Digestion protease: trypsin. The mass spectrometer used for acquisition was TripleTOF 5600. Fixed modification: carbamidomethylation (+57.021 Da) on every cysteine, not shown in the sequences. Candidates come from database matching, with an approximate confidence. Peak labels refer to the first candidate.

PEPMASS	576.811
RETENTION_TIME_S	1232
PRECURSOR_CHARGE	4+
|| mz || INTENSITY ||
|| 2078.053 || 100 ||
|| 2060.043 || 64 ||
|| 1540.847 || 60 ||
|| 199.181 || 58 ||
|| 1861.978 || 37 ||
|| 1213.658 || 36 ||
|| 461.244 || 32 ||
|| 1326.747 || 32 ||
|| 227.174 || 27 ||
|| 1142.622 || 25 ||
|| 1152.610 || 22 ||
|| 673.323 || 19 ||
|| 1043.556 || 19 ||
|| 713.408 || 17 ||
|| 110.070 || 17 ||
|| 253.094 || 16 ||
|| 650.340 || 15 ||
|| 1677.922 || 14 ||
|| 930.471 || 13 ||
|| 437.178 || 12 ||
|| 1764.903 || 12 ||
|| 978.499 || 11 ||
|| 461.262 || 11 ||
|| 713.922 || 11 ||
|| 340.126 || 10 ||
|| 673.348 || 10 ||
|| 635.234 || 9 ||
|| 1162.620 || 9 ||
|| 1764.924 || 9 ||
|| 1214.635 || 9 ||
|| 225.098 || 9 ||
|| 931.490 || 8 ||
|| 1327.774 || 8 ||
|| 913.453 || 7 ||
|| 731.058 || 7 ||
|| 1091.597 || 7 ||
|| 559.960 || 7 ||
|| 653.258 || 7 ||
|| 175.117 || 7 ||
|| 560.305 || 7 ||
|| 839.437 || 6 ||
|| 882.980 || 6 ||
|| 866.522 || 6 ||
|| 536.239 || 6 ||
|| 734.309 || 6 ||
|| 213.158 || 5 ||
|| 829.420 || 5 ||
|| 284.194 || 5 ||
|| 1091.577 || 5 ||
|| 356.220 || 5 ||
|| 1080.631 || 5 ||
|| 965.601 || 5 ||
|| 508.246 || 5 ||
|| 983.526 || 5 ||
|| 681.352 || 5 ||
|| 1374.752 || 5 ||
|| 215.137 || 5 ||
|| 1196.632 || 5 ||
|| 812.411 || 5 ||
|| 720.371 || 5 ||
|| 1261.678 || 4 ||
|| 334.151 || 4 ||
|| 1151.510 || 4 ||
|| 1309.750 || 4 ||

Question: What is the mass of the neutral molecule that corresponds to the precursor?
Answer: The calculation (m/z − 1.00728) × 4 returns 2303.215 Da.

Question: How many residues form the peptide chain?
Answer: The peptide is 22 residues long.

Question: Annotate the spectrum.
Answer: H immonium at 110.070, y(1) at 175.117, a(2) at 199.181, internal VI at 213.158, internal LT at 215.137, internal SH at 225.098, b(2) at 227.174, internal HD at 253.094, internal VIA at 284.194, internal SHD at 340.126, b(3) at 356.220, internal PSHD at 437.178, y(5) at 461.244, internal PSHDV at 536.239, y(16)^3 at 559.960, y(19)^3 at 650.340, y(7) at 673.323, y(14)^2 at 713.408, y(14)^2 M+1 at 713.922, y(21)^3 at 731.058, y(8)-17 at 812.411, y(8) at 829.420, y(16)^2 at 839.437, y(17)^2 at 882.980, y(9)-17 at 913.453, y(9) at 930.471, y(18)^2 at 931.490, b(9) at 978.499, y(10) at 1043.556, b(10) at 1091.577, y(11) at 1142.622, precursor^2 at 1152.610, b(11) at 1162.620, y(12)-17 at 1196.632, y(12) at 1213.658, b(12) at 1261.678, y(13) at 1326.747, b(13) at 1374.752, y(15) at 1540.847, y(16) at 1677.922, y(17) at 1764.924, y(18) at 1861.978, y(20)-18 at 2060.043, y(20) at 2078.053

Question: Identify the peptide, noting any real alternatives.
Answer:
  LIESPSHDVIAVLTRPDAASGR (very high, 99%)

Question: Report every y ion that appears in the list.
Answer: y1, y5, y7, y8, y9, y10, y11, y12, y13, y14, y15, y16, y17, y18, y19, y20 and y21.

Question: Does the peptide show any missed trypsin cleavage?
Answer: There are none.